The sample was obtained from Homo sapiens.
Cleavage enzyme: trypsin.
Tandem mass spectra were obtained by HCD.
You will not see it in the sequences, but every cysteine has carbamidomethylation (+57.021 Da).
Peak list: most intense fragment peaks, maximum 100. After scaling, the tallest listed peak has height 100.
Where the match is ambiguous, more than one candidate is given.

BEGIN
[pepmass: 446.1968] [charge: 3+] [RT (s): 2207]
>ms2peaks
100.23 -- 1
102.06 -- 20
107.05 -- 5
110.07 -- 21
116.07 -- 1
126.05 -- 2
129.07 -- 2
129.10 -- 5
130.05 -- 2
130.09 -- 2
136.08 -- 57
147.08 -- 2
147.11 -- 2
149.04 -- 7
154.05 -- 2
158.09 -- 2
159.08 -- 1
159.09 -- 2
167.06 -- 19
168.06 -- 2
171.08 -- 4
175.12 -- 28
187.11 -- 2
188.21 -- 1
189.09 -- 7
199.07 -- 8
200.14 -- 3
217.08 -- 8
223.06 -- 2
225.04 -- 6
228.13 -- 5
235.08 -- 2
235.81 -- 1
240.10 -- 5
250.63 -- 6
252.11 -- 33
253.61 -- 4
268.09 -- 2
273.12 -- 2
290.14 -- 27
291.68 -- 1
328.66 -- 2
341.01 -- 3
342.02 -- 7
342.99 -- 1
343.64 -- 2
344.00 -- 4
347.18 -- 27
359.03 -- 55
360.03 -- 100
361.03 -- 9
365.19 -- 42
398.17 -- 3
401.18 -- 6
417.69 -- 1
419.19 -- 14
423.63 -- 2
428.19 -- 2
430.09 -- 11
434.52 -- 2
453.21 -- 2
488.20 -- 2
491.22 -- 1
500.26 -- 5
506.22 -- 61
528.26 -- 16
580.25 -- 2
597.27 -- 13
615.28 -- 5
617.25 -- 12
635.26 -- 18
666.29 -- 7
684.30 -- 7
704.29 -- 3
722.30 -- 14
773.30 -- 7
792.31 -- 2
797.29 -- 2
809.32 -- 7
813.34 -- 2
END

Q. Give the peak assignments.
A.
y1 +R	175.12
y2 +D	290.14
y3 +E	419.19
y4 +S	506.22
y4²⁺	253.61
y5 +E	635.26
y6 +S	722.30
y7 +S	809.32
b2 +HN	252.11
b3 +L	365.19
b4 +Y	528.26
b5 +S	615.28
y1-NH3	158.09
y2-NH3	273.12
y3-H2O	401.18
y5-H2O	617.25
y6-H2O	704.29
b2-NH3	235.08
b3-H2O	347.18
b5-H2O	597.27
b6-H2O	684.30
a4	500.26
int(SE-CO)	189.09
int(SE-H2O)	199.07
int(NL-CO)	200.14
int(SE)	217.08
int(NL)	228.13
immonium E	102.06
immonium H	110.07
immonium Y	136.08

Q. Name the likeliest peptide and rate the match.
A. {"HNLYSSESEDR": 0.99}

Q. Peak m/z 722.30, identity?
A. m/z 722.30 = y6; the last 6 residues (SESEDR), charge 1+.